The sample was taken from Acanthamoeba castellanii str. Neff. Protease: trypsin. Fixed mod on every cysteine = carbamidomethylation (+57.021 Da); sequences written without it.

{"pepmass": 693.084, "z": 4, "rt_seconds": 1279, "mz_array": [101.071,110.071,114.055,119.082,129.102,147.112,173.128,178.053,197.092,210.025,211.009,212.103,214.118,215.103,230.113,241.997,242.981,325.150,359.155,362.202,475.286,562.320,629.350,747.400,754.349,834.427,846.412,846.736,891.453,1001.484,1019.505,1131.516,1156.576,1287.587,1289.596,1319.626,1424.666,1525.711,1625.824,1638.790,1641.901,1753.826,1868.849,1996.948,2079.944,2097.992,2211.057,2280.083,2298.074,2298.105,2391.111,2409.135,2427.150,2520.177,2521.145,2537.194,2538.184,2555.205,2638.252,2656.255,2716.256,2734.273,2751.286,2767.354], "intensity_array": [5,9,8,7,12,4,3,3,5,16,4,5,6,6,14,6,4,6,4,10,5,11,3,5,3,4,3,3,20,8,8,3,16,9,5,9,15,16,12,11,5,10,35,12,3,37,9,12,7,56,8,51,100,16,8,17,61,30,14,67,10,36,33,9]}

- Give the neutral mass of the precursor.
  2768.307 Da, calculated as (m/z − 1.00728) × 4.

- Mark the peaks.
  y1 at 147.112, y4 at 362.202, y5 at 475.286, y6 at 562.320, y8 at 747.400, y9 at 834.427, y10 at 891.453, y11 at 1019.505, y12 at 1156.576, y14 at 1424.666, y15 at 1525.711, y16 at 1638.790, y17 at 1753.826, y18 at 1868.849, y19 at 1996.948, y20 at 2097.992, y21 at 2211.057, y22 at 2298.105, y23 at 2427.150, y24 at 2555.205, y25 at 2656.255, b1 at 114.055, b2 at 215.103, b10 at 1131.516, b19 at 2079.944, y1-H2O at 129.102, y15-H2O++ at 754.349, y22-H2O at 2280.083, y23-H2O at 2409.135, y24-H2O at 2537.194, y24-NH3 at 2538.184, y25-H2O at 2638.252, y25-H2O++ at 1319.626, b2-H2O at 197.092, b3-H2O at 325.150, b22-NH3 at 2391.111, internal-TQ-H2O at 212.103, internal-TQ at 230.113, internal-TQE at 359.155, Q immonium at 101.071, H immonium at 110.071

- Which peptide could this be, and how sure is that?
  (+42.01)-ATQESLTKDDLTHMHQGSGQSIGGTK (confidence 99%)